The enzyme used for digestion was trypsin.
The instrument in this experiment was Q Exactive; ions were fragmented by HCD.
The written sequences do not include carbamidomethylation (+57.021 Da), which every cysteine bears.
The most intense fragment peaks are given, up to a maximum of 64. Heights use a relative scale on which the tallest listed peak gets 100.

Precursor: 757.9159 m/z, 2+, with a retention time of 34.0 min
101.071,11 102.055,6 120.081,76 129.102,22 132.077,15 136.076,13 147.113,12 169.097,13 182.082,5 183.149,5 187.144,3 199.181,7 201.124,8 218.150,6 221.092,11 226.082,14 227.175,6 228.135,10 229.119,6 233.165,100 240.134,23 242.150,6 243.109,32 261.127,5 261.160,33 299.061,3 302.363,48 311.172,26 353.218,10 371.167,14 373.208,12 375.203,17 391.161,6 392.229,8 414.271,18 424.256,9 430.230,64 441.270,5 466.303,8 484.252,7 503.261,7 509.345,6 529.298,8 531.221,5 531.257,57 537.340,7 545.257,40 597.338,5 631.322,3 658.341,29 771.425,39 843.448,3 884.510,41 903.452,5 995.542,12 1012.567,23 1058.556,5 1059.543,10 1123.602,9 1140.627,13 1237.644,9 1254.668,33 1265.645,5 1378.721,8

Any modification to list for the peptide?
No.

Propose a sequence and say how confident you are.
{"FINQQLLIDGPEK": "firm, 99%"}

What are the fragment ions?
m/z 233.165: a2
m/z 120.081: immonium F
m/z 430.230: y4
m/z 884.510: y8
m/z 545.257: y5
m/z 771.425: y7
m/z 1254.668: y11
m/z 261.160: b2
m/z 243.109: internal NQ
m/z 658.341: y6
m/z 1012.567: y9
m/z 129.102: y1-H2O
m/z 375.203: b3
m/z 371.167: internal NQQ
m/z 1140.627: y10
m/z 995.542: y9-NH3
m/z 147.113: y1
m/z 373.208: y3
m/z 101.071: immonium Q
m/z 228.135: internal IN
m/z 1123.602: y10-NH3
m/z 1237.644: y11-NH3
m/z 201.124: internal ID-CO
m/z 484.252: internal INQQ
m/z 503.261: b4
m/z 199.181: internal LL-CO
m/z 229.119: internal ID
m/z 242.150: internal QL
m/z 102.055: immonium E
m/z 227.175: internal LL
m/z 631.322: b5

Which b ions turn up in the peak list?
b2, b3, b4 and b5.

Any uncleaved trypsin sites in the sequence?
The peptide contains none.

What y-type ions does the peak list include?
y1, y3, y4, y5, y6, y7, y8, y9, y10 and y11.